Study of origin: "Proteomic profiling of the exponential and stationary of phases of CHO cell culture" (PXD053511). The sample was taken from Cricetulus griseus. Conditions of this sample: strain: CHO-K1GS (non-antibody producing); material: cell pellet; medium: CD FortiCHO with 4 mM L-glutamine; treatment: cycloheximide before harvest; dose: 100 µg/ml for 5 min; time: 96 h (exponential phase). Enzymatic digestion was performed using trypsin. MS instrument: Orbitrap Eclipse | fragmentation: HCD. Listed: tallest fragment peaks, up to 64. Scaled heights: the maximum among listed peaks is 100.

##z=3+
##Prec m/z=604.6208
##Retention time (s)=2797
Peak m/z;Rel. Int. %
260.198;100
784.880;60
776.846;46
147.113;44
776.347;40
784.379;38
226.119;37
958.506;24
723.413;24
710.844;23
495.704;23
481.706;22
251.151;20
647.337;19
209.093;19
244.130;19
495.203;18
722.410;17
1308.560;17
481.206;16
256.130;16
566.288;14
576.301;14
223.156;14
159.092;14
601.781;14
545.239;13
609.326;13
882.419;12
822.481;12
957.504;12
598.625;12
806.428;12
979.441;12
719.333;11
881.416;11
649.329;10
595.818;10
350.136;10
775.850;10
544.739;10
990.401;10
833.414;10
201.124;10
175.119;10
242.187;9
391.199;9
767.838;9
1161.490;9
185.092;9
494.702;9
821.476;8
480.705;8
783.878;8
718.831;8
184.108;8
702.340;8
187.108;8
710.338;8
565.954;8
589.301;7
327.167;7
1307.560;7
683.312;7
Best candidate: KIDDYSQEWAAQTEK
Probability correct: 90%
Chemical formula: C79H118N20O29 | Calculated mass: 1810.8374 Da | Precursor mass error: +1.8 ppm | Cleavages seen: 5 of 14 | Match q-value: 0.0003
Ions assigned: 147.113 [y1], 576.301 [y5], 647.337 [y6], 833.414 [y7], 242.187 [b2], 979.441 [b8], 244.130 [y4-18^2], 481.706 [b8-17^2], 159.092 [Imm-W]
Another precursor seems to contribute: DKFNEC(+57.02)GHVLYADIK (3+), giving 260.198 [y2], 391.199 [b3], 609.326 [y5], 722.410 [y6], 821.476 [y7]